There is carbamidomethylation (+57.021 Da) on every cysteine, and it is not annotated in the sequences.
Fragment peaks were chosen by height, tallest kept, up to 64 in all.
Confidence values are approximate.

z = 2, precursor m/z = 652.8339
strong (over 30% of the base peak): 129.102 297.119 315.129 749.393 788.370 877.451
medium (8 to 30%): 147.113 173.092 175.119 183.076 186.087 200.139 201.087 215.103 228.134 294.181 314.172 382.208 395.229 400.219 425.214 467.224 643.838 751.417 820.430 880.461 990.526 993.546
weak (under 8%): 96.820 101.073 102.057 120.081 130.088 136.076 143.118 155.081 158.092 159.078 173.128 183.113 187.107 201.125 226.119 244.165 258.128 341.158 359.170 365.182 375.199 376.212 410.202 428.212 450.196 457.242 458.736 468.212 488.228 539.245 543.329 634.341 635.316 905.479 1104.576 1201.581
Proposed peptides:
1) EANIGAPQVSYR (almost certain, 99%)
Mods: none
Formula: C56H89N17O19
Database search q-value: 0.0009
Ion assignments:
102.057  a1
136.076  imm Y
158.092  y1-NH3
173.092  a2
175.119  y1
183.076  b2-H2O
186.087  int(AN)
187.107  int(VS)
200.139  int(NI-CO)
201.087  b2
226.119  int(PQ)
228.134  int(NI)
297.119  b3-H2O
315.129  b3
375.199  y6 2+
400.219  a4
410.202  b4-H2O
425.214  y3
428.212  b4
467.224  b5-H2O
468.212  b5-NH3
539.245  b6-NH3
635.316  b7-H2O
749.393  y6
820.430  y7
877.451  y8
990.526  y9
1104.576  y10

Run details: Experimental condition: organism: Synechococcus; treatment: cyanophage infection. Proteolytic enzyme: trypsin. Instrument: Q Exactive, HCD.